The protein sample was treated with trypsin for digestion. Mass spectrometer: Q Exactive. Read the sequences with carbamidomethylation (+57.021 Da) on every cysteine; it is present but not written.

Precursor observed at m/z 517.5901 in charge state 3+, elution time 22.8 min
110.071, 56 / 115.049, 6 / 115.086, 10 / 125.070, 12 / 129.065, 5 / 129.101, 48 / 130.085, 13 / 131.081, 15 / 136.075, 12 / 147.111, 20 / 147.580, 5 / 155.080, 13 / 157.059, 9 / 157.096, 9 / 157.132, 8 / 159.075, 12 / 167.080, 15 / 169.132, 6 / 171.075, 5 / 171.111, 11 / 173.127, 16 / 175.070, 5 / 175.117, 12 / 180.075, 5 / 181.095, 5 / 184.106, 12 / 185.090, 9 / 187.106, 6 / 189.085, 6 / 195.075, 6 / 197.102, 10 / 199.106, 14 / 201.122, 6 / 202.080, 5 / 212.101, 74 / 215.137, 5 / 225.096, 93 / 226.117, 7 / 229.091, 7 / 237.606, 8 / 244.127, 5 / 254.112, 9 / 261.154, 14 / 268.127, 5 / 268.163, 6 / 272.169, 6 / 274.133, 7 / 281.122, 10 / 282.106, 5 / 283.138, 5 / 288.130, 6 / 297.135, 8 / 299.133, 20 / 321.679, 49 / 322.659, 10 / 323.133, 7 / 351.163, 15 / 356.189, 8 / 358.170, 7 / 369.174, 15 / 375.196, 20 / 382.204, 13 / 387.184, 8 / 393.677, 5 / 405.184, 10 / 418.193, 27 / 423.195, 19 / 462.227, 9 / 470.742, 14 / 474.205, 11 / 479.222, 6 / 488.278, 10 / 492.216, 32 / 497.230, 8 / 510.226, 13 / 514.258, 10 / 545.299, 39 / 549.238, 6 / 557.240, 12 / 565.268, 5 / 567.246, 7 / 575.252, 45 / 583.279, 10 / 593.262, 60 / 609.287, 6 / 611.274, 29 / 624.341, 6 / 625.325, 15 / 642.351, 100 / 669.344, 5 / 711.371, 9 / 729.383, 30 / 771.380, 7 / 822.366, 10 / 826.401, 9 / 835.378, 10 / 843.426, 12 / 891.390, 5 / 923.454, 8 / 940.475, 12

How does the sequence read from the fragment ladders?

The precursor is at m/z 517.5901, its charge is 3+, and its neutral mass is 1549.748 Da.

Reading the y ions from the C-terminus, with water plus a proton (19.018) as the start:
y1 147.111: +128.093 = K
y2 261.154: +114.043 = N
y3 375.196: +114.042 = N
y4 488.278: +113.082 = L/I
y5 545.299: +57.021 = G
y6 642.351: +97.052 = P
y7 729.383: +87.032 = S
y8 843.426: +114.043 = N
y9 940.475: +97.049 = P
Final y -> MH+: 610.28 = a gap that this step does not resolve

Series: b; read from: N-terminus; start: a proton (1.007):
b2 225.096: +224.089 = a gap (could be H + S, in either order)
b4 423.195: +198.099 = a gap (could be P + T, in either order)
b5 510.226: +87.031 = S
b6 611.274: +101.048 = T
b8 822.366: +211.092 = a gap (could be N + P, in either order)

Sequence with mass gaps: {224.089}{198.099}STPNSPGLNNK. I and L are not distinguished.

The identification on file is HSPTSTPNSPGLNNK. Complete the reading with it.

HS accounts for the 224.089 gap (calc. 224.091).
PT accounts for the 198.099 gap (calc. 198.100).
Peptide mass: 1549.748 Da (calculated).

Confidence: secure
Peak assignments: imm. H (110.071), y1-H2O (129.101), y1-NH3 (130.085), y2++ (131.081), y1 (147.111), int PG (155.080), int SP-CO (157.096), int SP-H2O (167.080), int TS-H2O (171.075), int GL (171.111), int PT-H2O (181.095), int SP (185.090), int TS (189.085), a2 (197.102), int PT (199.106), int NS (202.080), b4++ (212.101), b2 (225.096), int NN (229.091), y2-NH3 (244.127), y2 (261.154), int PGL (268.163), int PNS-H2O (281.122), b6-H2O++ (297.135), int PNS (299.133), y6++ (321.679), y7-H2O++ (356.189), y3-NH3 (358.170), y3 (375.196), int PGLN (382.204), int PTST (387.184), b4-H2O (405.184), b4 (423.195), y9-NH3++ (462.227), y9++ (470.742), y4 (488.278), b5-H2O (492.216), b5 (510.226), y5 (545.299), a6 (583.279), b6-H2O (593.262), b6 (611.274), y6-NH3 (625.325), y6 (642.351), y7-H2O (711.371), y7 (729.383), b8 (822.366), y8-NH3 (826.401), y8 (843.426), b9-H2O (891.390), y9-NH3 (923.454), y9 (940.475)